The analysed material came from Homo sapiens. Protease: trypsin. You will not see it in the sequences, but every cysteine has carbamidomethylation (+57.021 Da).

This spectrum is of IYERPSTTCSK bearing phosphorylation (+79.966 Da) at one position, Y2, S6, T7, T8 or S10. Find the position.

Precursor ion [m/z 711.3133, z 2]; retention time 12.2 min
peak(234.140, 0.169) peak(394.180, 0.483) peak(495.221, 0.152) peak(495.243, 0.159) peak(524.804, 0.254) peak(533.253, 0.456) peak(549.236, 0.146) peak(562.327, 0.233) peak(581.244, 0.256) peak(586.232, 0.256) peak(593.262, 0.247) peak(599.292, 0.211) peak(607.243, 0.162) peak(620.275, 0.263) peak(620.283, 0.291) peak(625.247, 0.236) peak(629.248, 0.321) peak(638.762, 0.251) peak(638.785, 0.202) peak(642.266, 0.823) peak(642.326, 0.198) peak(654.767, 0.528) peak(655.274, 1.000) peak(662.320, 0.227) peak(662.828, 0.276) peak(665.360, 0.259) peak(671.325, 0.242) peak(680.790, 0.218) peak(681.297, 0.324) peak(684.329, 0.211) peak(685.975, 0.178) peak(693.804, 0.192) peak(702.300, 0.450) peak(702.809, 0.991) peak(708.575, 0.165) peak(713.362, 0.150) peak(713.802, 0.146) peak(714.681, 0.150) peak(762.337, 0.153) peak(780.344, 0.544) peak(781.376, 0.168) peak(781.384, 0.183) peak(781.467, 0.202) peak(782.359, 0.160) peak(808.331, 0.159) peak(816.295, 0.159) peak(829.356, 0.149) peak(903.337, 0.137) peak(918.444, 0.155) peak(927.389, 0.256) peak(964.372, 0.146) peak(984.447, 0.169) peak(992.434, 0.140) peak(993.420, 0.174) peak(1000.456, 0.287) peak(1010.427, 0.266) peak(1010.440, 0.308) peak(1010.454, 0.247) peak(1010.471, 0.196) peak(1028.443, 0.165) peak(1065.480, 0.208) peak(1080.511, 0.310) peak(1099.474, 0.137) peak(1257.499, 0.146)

Y2 bears the modification, and the peptide is IY[Phospho]ERPSTTCSK. The signal assigned to y9 2+ at 533.253, b4 at 642.266 and y7 at 780.344 is compatible with Y2 and not with S6. Fits Y2, not T7: y9 2+ at 533.253, b4 at 642.266 and y7 at 780.344. ion(s): y9 2+ at 533.253, b4 at 642.266 and y7 at 780.344 | fits: Y2 | does not fit: T8.

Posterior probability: 98%
Marked peaks: precursor-NH3 2+ = 702.809, b4 = 642.266, y7 = 780.344, y10 2+ = 654.767, y3 = 394.180, y9 2+ = 533.253, precursor-H2O 2+ = 702.300, b10-H2O 2+ = 629.248, b8-H2O = 1010.440, b9-NH3 2+ = 586.232, b7 = 927.389, b4-NH3 = 625.247, precursor-H3PO4 2+ = 662.320, y9 = 1065.480, y2 = 234.140, b8 = 1028.443, b6-H2O = 808.331, y8-H2O = 918.444, y7-H2O = 762.337, y4 = 495.221, b10-H2O = 1257.499